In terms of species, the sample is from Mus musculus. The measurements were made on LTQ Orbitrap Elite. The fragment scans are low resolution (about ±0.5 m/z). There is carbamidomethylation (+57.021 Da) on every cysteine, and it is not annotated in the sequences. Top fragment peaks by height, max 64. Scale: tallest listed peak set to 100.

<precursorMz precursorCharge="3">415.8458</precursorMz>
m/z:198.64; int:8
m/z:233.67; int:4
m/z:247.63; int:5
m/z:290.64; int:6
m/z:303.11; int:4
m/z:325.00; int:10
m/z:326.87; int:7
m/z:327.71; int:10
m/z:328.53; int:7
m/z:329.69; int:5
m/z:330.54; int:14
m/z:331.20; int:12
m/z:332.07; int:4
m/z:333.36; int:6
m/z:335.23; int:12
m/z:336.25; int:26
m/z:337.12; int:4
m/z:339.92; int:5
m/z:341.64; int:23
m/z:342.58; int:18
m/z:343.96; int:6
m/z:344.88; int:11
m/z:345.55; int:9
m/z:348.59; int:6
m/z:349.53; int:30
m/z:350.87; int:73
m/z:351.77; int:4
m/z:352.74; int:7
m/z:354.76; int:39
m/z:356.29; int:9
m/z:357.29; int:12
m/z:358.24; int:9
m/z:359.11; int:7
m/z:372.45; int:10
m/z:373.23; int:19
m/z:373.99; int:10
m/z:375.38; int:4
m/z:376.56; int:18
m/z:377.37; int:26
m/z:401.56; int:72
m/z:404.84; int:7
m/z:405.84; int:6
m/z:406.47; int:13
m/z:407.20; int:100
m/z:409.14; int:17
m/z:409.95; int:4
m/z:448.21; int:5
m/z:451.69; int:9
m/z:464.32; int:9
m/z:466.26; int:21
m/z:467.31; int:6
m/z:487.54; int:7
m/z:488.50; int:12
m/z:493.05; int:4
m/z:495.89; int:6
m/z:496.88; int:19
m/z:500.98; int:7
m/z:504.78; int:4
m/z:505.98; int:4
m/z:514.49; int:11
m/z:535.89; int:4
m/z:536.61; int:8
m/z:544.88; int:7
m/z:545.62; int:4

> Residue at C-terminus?
It is arginine (R).

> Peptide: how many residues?
The peptide is 10 residues long.

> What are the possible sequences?
FEVRAS(ph)EDGR (98%)

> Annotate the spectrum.
401.56 b7-H3PO4++

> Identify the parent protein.
Zeta-sarcoglycan (Sgcz, Q8BX51), residues 153 to 162.